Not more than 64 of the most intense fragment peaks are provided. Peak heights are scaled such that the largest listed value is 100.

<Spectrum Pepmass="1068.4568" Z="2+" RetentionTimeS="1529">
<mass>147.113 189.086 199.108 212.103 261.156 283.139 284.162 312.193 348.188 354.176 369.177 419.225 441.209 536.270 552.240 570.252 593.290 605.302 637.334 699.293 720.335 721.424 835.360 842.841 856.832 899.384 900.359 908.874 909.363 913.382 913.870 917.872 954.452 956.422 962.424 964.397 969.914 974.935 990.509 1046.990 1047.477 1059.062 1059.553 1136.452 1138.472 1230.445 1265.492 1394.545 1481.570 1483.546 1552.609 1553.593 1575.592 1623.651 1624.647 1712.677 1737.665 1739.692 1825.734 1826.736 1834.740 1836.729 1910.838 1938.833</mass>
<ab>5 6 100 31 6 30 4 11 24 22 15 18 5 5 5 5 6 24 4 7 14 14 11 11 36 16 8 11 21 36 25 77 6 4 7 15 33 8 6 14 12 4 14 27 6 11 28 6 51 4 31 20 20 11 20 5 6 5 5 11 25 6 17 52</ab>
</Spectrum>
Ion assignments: 147.113 y1 | 189.086 b2 | 261.156 y2 | 283.139 internal PNA | 284.162 b3-H2O | 348.188 y3 | 354.176 internal PNAA | 419.225 y4 | 441.209 internal PNAAS | 570.252 internal PNAASE | 605.302 y5 | 637.334 b7-H2O | 720.335 y6 | 835.360 y7 | 908.874 y17-H2O 2+ | 909.363 y17-NH3 2+ | 917.872 y17 2+ | 964.397 y8 | 1136.452 y10 | 1265.492 y11 | 1394.545 y12 | 1481.570 y13 | 1552.609 y14 | 1623.651 y15 | 1624.647 y15 13C | 1834.740 y17
Candidate: TSIPNAASEEGDEDDWASNK, almost certain, 99%
Precursor error: +3.0 ppm
Cleavages seen: 16 of 19
Protein match: Wee1-like protein kinase (WEE1, P30291)
Position in protein: 437-456
Species: Homo sapiens
Neutral mass: 2134.899 Da

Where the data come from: The sample was taken from Homo sapiens. The sample: run type: fraction series; strain: MHCC97H; material: cells; health: hepatocellular carcinoma; method: Q Exactive, data-dependent LC-MS/MS; fraction: fraction 15. Note that fragmentation was by HCD.